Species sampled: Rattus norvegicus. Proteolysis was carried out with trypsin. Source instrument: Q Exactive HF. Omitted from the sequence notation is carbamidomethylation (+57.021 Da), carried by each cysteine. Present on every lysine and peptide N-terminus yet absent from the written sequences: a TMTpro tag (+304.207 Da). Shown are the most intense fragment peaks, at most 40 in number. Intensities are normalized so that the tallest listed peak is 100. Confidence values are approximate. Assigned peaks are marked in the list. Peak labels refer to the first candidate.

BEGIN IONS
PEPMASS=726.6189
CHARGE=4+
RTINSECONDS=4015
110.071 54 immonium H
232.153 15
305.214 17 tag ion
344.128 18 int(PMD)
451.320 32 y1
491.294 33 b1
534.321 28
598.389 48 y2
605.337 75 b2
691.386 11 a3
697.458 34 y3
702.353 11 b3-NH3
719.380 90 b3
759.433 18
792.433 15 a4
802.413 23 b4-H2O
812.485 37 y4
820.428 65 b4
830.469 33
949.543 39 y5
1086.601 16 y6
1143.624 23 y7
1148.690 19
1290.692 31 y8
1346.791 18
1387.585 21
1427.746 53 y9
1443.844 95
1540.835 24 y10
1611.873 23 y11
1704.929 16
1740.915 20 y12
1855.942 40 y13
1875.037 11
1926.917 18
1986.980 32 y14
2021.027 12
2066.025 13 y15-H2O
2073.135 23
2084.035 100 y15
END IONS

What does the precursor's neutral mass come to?
Result 2902.446 Da; calc: (m/z − 1.00728) × 4.

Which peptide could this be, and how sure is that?
WNNTPMDEALHFGHHDVFK, confident, 99%
Another precursor seems to contribute: QTPQAPTGLMEPPTPVTPVVQRPR, 4+, precursor 726.15. Ions: 534.32 (b2); 759.43 (b4); 830.47 (b5); 1148.69 (y10); 1346.79 (y12); 1443.84 (y13)